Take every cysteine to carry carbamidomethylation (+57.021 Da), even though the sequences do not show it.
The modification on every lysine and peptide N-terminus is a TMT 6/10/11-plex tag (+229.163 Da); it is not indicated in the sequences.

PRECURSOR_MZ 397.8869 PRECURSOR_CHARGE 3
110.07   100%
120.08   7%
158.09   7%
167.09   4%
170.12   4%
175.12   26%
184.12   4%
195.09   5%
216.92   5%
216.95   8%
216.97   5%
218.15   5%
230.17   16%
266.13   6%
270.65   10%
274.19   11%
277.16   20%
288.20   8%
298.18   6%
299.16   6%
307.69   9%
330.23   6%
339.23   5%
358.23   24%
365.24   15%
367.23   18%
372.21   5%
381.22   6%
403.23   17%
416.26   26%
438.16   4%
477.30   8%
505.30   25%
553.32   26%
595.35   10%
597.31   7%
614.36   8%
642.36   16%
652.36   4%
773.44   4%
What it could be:
* HLDGHEVR (very strong)
Mods: only the fixed ones | Calculated monoisotopic mass: 1190.6359 Da | Explained intensity: 51% | Cleavages seen: 6 of 7 | Neutral mass: 1190.639 Da
Interpreted peaks: imm(H) (110.07), y1-NH3 (158.09), internal GH-CO (167.09), y1 (175.12), b1++ (184.12), internal GH (195.09), cleaved tag (230.17), y4++ (270.65), y2 (274.19), b3++ (298.18), y5++ (299.16), a1 (339.23), b1 (367.23), y3 (403.23), b3 (595.35), y5 (597.31), b4 (652.36)

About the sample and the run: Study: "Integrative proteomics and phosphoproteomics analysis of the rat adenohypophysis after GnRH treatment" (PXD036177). Sample species: Rattus norvegicus. Experimental condition: material: adenohypophysis; multiplexed conditions: negative control and GnRH (gonadorelin) treated. Proteins were proteolysed with trypsin. Instrument: Q Exactive HF, HCD.